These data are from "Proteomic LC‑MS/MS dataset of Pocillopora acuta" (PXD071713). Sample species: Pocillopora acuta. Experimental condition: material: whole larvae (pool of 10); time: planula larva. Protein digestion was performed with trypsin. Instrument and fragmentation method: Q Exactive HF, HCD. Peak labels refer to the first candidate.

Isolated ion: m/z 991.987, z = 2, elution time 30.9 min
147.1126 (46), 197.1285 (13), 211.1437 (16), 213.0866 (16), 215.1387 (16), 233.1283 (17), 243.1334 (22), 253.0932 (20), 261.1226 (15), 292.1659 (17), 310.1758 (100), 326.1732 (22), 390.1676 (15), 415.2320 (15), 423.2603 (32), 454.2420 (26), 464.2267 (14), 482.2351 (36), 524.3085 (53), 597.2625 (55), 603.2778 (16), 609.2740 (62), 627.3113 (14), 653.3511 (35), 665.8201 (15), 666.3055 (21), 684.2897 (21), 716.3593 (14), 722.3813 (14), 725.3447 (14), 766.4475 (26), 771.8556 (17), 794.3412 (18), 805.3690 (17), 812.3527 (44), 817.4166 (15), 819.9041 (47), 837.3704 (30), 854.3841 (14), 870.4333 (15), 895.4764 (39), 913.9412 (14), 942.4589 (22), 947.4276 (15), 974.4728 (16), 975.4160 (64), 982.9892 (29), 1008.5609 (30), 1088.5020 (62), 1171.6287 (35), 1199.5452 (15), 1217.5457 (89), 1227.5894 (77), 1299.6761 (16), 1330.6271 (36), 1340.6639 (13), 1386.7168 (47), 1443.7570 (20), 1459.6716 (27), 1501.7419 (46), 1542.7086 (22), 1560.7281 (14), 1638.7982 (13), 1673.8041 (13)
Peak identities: 310.1758 = y2, 1217.5457 = b11, 975.4160 = b9, 1088.5020 = b10, 609.2740 = b11²⁺, 597.2625 = b6, 524.3085 = y4, 819.9041 = y13²⁺, 1386.7168 = y11, 147.1126 = y1, 1501.7419 = y12, 812.3527 = b8, 895.4764 = y7, 482.2351 = b5, 1330.6271 = b12, 1171.6287 = y9, 653.3511 = y5, 423.2603 = y3, 1008.5609 = y8, 982.9892 = parent-H2O²⁺, 1459.6716 = b13, 454.2420 = a5, 243.1334 = internal IE, 942.4589 = y16²⁺, 1542.7086 = b14-H2O, 684.2897 = b7, 253.0932 = internal HD, 794.3412 = b8-H2O, 771.8556 = b14-H2O²⁺, 292.1659 = y2-H2O, 1299.6761 = y10, 215.1387 = internal TL, 665.8201 = b12²⁺, 947.4276 = a9, 870.4333 = y14²⁺, 464.2267 = b5-H2O, 913.9412 = y15²⁺, 1560.7281 = b14, 1673.8041 = b15, 1638.7982 = y13, 197.1285 = internal TL-H2O
Top hit: VGSTHDSQYIEIETLYK
Certainty: 0.99
PTMs: none
Formula: C88H135N21O31
Calculated mass: 1981.9633 Da
Cleavages seen: 16 of 16
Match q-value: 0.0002
Source protein: Uncharacterized protein (pdam_00001018, A0A3M6T619)
Precursor neutral mass: 1981.959 Da
Further peaks fit a co-eluting peptide: IPYENVYKPGTDQKLPYIEYQGETK, 3+, precursor 991.83. Ions: 211.1437 = b2, 716.3593 = b6, 725.3447 = y6, 854.3841 = y7, 1227.5894 = y10